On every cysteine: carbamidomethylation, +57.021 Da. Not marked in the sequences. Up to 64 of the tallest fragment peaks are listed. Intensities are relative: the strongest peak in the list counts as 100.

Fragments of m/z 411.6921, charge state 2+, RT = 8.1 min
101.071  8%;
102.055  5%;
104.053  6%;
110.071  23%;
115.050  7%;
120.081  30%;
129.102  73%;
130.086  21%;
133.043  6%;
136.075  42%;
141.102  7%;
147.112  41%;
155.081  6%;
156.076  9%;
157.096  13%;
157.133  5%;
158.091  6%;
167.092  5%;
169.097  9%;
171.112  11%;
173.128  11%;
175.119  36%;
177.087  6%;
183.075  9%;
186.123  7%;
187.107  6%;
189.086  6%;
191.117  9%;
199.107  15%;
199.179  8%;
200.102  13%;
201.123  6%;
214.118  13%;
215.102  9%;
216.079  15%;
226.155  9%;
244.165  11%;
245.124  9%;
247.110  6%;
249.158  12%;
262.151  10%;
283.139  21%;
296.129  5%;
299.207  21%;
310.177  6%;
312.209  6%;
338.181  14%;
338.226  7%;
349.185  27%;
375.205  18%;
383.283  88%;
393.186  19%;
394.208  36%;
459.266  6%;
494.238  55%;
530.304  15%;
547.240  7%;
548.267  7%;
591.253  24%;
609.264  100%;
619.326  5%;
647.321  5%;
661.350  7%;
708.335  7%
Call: GGVDTMSR
Confidence: 0.99
Theoretical neutral mass: 821.3702 Da; Precursor mass error: -0.6 ppm; Share of listed intensity explained: 29%; Bond coverage: 6 of 7; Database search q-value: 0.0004; Observed mass: 821.370 Da; Order taken from the database: none
Fragment annotation:
609.264 y5
494.238 y4
175.119 y1
591.253 y5-H2O
393.186 y3
214.118 b3
262.151 y2
245.124 y2-NH3
115.050 b2
186.123 a3
708.335 y6
158.091 y1-NH3
104.053 imm(M)
296.129 y5-H2O++

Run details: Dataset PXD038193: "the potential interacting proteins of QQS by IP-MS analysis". Source species: Arabidopsis thaliana. The proteins were cleaved with trypsin. Fragmentation was carried out by HCD, with LTQ as the instrument.